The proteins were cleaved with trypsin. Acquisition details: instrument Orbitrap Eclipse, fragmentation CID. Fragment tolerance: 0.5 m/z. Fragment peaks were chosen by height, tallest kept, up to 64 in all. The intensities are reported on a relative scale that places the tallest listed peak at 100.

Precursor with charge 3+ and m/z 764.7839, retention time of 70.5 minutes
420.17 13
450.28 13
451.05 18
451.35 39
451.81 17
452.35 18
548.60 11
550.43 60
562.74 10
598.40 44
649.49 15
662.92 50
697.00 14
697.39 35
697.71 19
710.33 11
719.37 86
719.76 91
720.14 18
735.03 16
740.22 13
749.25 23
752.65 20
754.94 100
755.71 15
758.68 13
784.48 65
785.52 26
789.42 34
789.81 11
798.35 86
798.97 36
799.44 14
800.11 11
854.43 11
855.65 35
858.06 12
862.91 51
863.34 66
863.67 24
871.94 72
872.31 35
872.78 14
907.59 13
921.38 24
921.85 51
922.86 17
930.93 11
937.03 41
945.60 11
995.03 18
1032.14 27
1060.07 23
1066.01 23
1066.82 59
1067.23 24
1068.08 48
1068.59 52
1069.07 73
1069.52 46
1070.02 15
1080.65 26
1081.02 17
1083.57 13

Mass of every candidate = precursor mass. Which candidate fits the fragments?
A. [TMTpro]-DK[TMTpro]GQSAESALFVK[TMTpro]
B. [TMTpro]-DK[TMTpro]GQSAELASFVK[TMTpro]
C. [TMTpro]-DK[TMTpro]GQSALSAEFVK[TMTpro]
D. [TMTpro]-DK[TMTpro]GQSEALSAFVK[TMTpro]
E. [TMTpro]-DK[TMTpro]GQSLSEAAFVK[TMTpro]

Answer: B, [TMTpro]-DK[TMTpro]GQSAELASFVK[TMTpro].

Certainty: 0.99
Fragment matches: 451.35 y1 | 550.43 y2 | 697.39 y3 | 784.48 y4 | 855.65 y5 | 937.03 y12(2+) | 420.17 b1 | 598.40 b6(2+) | 662.92 b7(2+) | 719.76 b8(2+) | 754.94 b9(2+) | 798.35 b10(2+) | 871.94 b11(2+) | 921.85 b12(2+) | 1080.65 y7-NH3 | 785.52 y4 13C